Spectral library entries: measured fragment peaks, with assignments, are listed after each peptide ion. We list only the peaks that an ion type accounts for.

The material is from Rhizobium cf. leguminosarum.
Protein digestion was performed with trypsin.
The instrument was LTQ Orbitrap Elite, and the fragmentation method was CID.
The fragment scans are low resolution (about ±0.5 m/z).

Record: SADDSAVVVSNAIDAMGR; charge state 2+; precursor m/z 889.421
    peak_mz=362.96 intensity=10 label=y3
    peak_mz=388.99 intensity=7 label=b4
    peak_mz=434.01 intensity=16 label=y4
    peak_mz=529.01 intensity=17 label=b6-H2O
    peak_mz=546.92 intensity=13 label=b6
    peak_mz=549.02 intensity=33 label=y5
    peak_mz=549.89 intensity=8 label=y5+i
    peak_mz=628.04 intensity=33 label=b7-H2O
    peak_mz=629.02 intensity=6 label=b7-H2O+i
    peak_mz=646.17 intensity=21 label=b7
    peak_mz=647.11 intensity=8 label=b7+i
    peak_mz=662.17 intensity=23 label=y6
    peak_mz=727.11 intensity=24 label=b8-H2O
    peak_mz=728.17 intensity=12 label=b8-H2O+i
    peak_mz=733.19 intensity=14 label=y7
    peak_mz=734.20 intensity=8 label=y7+i
    peak_mz=745.11 intensity=31 label=b8
    peak_mz=746.16 intensity=14 label=b8+i
    peak_mz=826.27 intensity=22 label=b9-H2O
    peak_mz=844.22 intensity=30 label=b9
    peak_mz=845.19 intensity=18 label=b9+i
    peak_mz=847.26 intensity=44 label=y8
    peak_mz=848.22 intensity=19 label=y8+i
    peak_mz=880.18 intensity=9 label=precursor-H2O^2
    peak_mz=913.29 intensity=9 label=b10-H2O
    peak_mz=917.26 intensity=7 label=y9-NH3
    peak_mz=931.28 intensity=15 label=b10
    peak_mz=932.21 intensity=6 label=b10+i
    peak_mz=934.29 intensity=100 label=y9
    peak_mz=935.27 intensity=43 label=y9+i
    peak_mz=1016.37 intensity=8 label=y10-NH3
    peak_mz=1033.36 intensity=93 label=y10
    peak_mz=1034.36 intensity=61 label=y10+i
    peak_mz=1045.36 intensity=8 label=b11
    peak_mz=1115.51 intensity=8 label=y11-NH3
    peak_mz=1116.32 intensity=14 label=b12
    peak_mz=1132.43 intensity=90 label=y11
    peak_mz=1133.39 intensity=46 label=y11+i
    peak_mz=1212.48 intensity=8 label=b13-NH3
    peak_mz=1229.58 intensity=21 label=b13
    peak_mz=1230.40 intensity=12 label=b13+i
    peak_mz=1231.54 intensity=25 label=y12
    peak_mz=1232.53 intensity=15 label=y12+i
    peak_mz=1344.55 intensity=10 label=b14
    peak_mz=1345.43 intensity=9 label=b14+i
    peak_mz=1389.54 intensity=7 label=y14
    peak_mz=1415.54 intensity=17 label=b15
    peak_mz=1416.54 intensity=11 label=b15+i
    peak_mz=1529.58 intensity=9 label=b16-NH3
    peak_mz=1546.55 intensity=45 label=b16
    peak_mz=1547.57 intensity=30 label=b16+i
Confidence: 0.99

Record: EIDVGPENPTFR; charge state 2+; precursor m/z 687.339
    peak_mz=340.01 intensity=10 label=b3-H2O
    peak_mz=358.04 intensity=8 label=b3
    peak_mz=423.16 intensity=3 label=y3
    peak_mz=429.11 intensity=6 label=a4
    peak_mz=439.15 intensity=8 label=b4-H2O
    peak_mz=440.11 intensity=1 label=b4-H2O+i
    peak_mz=457.15 intensity=10 label=b4
    peak_mz=459.15 intensity=10 label=y8^2
    peak_mz=486.10 intensity=3 label=a5
    peak_mz=496.16 intensity=7 label=b5-H2O
    peak_mz=508.67 intensity=7 label=y9^2
    peak_mz=514.15 intensity=12 label=b5
    peak_mz=515.25 intensity=3 label=b5+i
    peak_mz=520.17 intensity=23 label=y4
    peak_mz=521.18 intensity=8 label=y4+i
    peak_mz=566.17 intensity=15 label=y10^2
    peak_mz=634.27 intensity=12 label=y5
    peak_mz=635.27 intensity=4 label=y5+i
    peak_mz=678.36 intensity=11 label=precursor-H2O^2
    peak_mz=722.35 intensity=3 label=b7-H2O
    peak_mz=854.34 intensity=8 label=b8
    peak_mz=855.38 intensity=2 label=b8+i
    peak_mz=860.37 intensity=47 label=y7
    peak_mz=861.44 intensity=15 label=y7+i
    peak_mz=900.40 intensity=2 label=y8-NH3
    peak_mz=917.38 intensity=100 label=y8
    peak_mz=918.37 intensity=38 label=y8+i
    peak_mz=1016.53 intensity=8 label=y9
    peak_mz=1017.46 intensity=5 label=y9+i
    peak_mz=1131.54 intensity=9 label=y10
    peak_mz=1132.53 intensity=4 label=y10+i
Confidence: 0.99

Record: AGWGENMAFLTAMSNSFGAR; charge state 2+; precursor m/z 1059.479
    peak_mz=450.07 intensity=4 label=y4
    peak_mz=598.23 intensity=12 label=b6-NH3
    peak_mz=634.18 intensity=6 label=y6-NH3
    peak_mz=651.24 intensity=14 label=y6
    peak_mz=652.16 intensity=5 label=y6+i
    peak_mz=721.19 intensity=5 label=y7-NH3
    peak_mz=729.18 intensity=14 label=b7-NH3
    peak_mz=730.15 intensity=5 label=b7-NH3+i
    peak_mz=738.32 intensity=45 label=y7
    peak_mz=739.19 intensity=17 label=y7+i
    peak_mz=746.22 intensity=6 label=b7
    peak_mz=800.26 intensity=17 label=b8-NH3
    peak_mz=801.20 intensity=9 label=b8-NH3+i
    peak_mz=817.36 intensity=11 label=b8
    peak_mz=818.22 intensity=6 label=b8+i
    peak_mz=869.32 intensity=50 label=y8
    peak_mz=870.27 intensity=18 label=y8+i
    peak_mz=940.37 intensity=51 label=y9
    peak_mz=941.36 intensity=27 label=y9+i
    peak_mz=946.30 intensity=7 label=b9-H2O
    peak_mz=947.22 intensity=13 label=b9-NH3
    peak_mz=964.38 intensity=16 label=b9
    peak_mz=965.29 intensity=8 label=b9+i
    peak_mz=1023.43 intensity=6 label=y10-H2O
    peak_mz=1041.39 intensity=100 label=y10
    peak_mz=1042.45 intensity=45 label=y10+i
    peak_mz=1077.41 intensity=12 label=b10
    peak_mz=1078.45 intensity=7 label=b10+i
    peak_mz=1154.47 intensity=75 label=y11
    peak_mz=1155.46 intensity=32 label=y11+i
    peak_mz=1160.39 intensity=8 label=b11-H2O
    peak_mz=1161.44 intensity=9 label=b11-NH3
    peak_mz=1178.42 intensity=14 label=b11
    peak_mz=1179.37 intensity=6 label=b11+i
    peak_mz=1231.47 intensity=9 label=b12-H2O
    peak_mz=1232.45 intensity=17 label=b12-NH3
    peak_mz=1249.47 intensity=10 label=b12
    peak_mz=1250.50 intensity=7 label=b12+i
    peak_mz=1301.55 intensity=60 label=y12
    peak_mz=1302.60 intensity=33 label=y12+i
    peak_mz=1362.50 intensity=10 label=b13-H2O
    peak_mz=1372.63 intensity=46 label=y13
    peak_mz=1373.63 intensity=35 label=y13+i
    peak_mz=1380.63 intensity=14 label=b13
    peak_mz=1381.47 intensity=6 label=b13+i
    peak_mz=1467.46 intensity=5 label=b14
    peak_mz=1503.66 intensity=10 label=y14
    peak_mz=1617.71 intensity=13 label=y15
    peak_mz=1618.76 intensity=7 label=y15+i
Confidence: 0.99

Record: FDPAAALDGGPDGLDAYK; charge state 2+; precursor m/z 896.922
    peak_mz=309.95 intensity=6 label=y2
    peak_mz=502.08 intensity=12 label=b5
    peak_mz=573.16 intensity=29 label=b6
    peak_mz=574.09 intensity=5 label=b6+i
    peak_mz=666.31 intensity=15 label=y6
    peak_mz=686.22 intensity=38 label=b7
    peak_mz=687.25 intensity=7 label=b7+i
    peak_mz=765.84 intensity=100 label=y16^2
    peak_mz=801.22 intensity=22 label=b8
    peak_mz=802.18 intensity=8 label=b8+i
    peak_mz=858.33 intensity=15 label=b9
    peak_mz=859.24 intensity=6 label=b9+i
    peak_mz=878.41 intensity=26 label=y8
    peak_mz=879.36 intensity=15 label=y8+i
    peak_mz=887.29 intensity=6 label=a10
    peak_mz=915.37 intensity=14 label=b10
    peak_mz=935.29 intensity=18 label=y9
    peak_mz=936.29 intensity=5 label=y9+i
    peak_mz=974.27 intensity=4 label=y10-H2O
    peak_mz=992.36 intensity=56 label=y10
    peak_mz=993.37 intensity=25 label=y10+i
    peak_mz=1107.40 intensity=58 label=y11
    peak_mz=1108.39 intensity=22 label=y11+i
    peak_mz=1127.46 intensity=8 label=b12
    peak_mz=1202.56 intensity=4 label=y12-H2O
    peak_mz=1220.49 intensity=37 label=y12
    peak_mz=1221.48 intensity=23 label=y12+i
    peak_mz=1291.55 intensity=25 label=y13
    peak_mz=1292.49 intensity=17 label=y13+i
    peak_mz=1297.63 intensity=7 label=b14
    peak_mz=1298.54 intensity=4 label=b14+i
    peak_mz=1362.54 intensity=11 label=y14
    peak_mz=1363.56 intensity=7 label=y14+i
    peak_mz=1394.49 intensity=5 label=b15-H2O
    peak_mz=1646.65 intensity=6 label=b17
Confidence: 0.99